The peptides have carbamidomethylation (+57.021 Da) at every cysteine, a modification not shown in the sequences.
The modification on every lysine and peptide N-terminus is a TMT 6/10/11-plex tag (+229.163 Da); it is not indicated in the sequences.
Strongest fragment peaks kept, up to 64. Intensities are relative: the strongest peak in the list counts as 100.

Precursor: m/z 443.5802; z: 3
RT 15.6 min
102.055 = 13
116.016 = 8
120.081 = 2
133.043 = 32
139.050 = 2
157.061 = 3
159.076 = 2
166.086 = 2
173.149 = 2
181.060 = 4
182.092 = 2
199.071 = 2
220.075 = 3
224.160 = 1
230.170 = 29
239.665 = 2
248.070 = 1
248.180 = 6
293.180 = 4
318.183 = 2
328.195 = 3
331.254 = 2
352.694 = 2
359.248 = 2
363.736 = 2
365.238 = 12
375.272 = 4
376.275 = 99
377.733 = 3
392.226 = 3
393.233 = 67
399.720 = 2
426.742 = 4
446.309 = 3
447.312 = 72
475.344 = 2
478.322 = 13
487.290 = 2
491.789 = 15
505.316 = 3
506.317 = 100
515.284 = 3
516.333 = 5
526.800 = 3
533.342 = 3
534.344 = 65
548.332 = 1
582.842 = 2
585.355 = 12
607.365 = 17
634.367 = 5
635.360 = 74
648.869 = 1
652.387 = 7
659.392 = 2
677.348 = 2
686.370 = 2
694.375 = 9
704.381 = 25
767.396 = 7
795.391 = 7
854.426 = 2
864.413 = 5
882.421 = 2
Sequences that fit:
- YLECSAK (prob. 0.99)
Formula: C53[13C]8H99N11[15N]2O17S; Precursor error: -1.8 ppm; Intensity explained: 80%; Cleavages seen: 6 of 6; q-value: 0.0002; Protein's organism: Chaetomium thermophilum; Observed mass: 1327.719 Da
Marked peaks:
102.055: Imm-E
133.043: Imm-C(cam)
159.076: internal SA
220.075: internal CS-CO
224.160: y2 2+
230.170: intact tag
248.070: internal CS
359.248: y1-NH3
365.238: a1
376.275: y1
393.233: b1
447.312: y2
478.322: a2
506.317: b2
516.333: y3-H2O
534.344: y3
607.365: a3
635.360: b3
677.348: y4-NH3
694.375: y4
767.396: a4
795.391: b4
854.426: a5
864.413: b5-H2O
882.421: b5

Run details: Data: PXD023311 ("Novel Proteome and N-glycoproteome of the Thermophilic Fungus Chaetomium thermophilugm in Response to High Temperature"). Taxon: Thermochaetoides thermophila. Sample conditions: strain: CGMCC 3.17990; material: mycelium; medium: CCM medium; time: 3 days growth; temperature: 30, 50 and 55 °C mixed in one TMT set; fraction: 3. The sample was digested using trypsin. Instrument and fragmentation method: Q Exactive Plus, HCD.